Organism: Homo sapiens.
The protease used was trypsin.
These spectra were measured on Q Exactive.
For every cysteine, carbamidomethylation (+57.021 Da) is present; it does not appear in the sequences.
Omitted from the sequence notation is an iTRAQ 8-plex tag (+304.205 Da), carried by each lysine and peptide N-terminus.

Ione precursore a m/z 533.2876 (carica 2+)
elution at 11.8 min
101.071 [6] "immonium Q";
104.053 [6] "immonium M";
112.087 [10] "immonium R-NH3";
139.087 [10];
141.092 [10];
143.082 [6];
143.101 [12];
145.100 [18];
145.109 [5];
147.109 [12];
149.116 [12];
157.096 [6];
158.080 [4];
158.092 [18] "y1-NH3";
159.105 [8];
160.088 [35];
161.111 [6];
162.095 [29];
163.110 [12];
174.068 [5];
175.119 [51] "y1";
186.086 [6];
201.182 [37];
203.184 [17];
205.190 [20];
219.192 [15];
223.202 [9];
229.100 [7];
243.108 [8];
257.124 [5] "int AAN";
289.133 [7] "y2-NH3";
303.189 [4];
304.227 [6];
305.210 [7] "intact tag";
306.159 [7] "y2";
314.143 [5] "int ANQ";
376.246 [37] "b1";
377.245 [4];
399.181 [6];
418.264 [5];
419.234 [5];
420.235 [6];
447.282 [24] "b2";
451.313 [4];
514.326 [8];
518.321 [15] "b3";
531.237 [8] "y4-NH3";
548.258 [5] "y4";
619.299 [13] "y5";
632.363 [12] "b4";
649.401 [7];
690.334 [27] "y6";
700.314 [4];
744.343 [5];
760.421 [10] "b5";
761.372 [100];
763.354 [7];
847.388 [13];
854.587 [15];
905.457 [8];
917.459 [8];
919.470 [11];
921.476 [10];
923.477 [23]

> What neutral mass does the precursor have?
1064.561 Da, obtained as 2 × (m/z − 1.00728).

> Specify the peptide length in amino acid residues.
Residues: 7.

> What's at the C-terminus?
R (arginine).

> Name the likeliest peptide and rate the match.
AAANQMR
Conf.: very high, 99%

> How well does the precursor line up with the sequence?
m/z (calc) = 533.2925; error = -9.1 ppm.

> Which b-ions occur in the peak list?
b1, b2, b3, b4 and b5.